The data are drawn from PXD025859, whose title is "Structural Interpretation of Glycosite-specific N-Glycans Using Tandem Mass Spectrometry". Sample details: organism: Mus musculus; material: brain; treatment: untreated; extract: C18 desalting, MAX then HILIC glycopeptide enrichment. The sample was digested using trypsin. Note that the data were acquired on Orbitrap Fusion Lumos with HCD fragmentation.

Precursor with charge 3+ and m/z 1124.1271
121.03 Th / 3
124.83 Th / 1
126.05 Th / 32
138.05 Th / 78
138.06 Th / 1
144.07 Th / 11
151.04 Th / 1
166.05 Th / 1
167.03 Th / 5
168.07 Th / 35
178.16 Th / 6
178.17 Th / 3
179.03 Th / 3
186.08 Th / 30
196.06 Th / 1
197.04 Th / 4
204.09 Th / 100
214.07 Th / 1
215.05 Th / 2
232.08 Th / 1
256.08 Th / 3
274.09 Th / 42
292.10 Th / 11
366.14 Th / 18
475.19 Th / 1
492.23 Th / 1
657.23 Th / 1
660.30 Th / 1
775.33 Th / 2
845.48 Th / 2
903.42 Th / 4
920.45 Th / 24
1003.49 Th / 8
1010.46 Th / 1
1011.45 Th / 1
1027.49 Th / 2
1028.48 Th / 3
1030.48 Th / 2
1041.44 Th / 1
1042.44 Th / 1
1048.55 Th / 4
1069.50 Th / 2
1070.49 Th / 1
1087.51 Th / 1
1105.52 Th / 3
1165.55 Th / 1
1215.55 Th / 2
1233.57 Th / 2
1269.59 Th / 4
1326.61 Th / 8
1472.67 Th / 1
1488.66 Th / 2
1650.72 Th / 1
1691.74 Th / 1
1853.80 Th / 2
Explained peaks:
mz,ion
492.23,y4
660.30,b6
475.19,y4-NH3
138.05,HexNAc fragment
144.07,HexNAc fragment
168.07,HexNAc-2H2O
186.08,HexNAc-H2O
204.09,HexNAc
274.09,NeuAc-H2O
292.10,NeuAc
366.14,HexHexNAc
657.23,HexHexNAcNeuAc
920.45,Y0
1269.59,Y1+Fuc
1326.61,Y2
1472.67,Y2+Fuc
1488.66,Y3
1650.72,Y4
Leading candidate: LSVEC[Carbamidomethyl]ANK, glycosylated (about 2450 Da of glycan, composition uncertain)
Confidence: 90%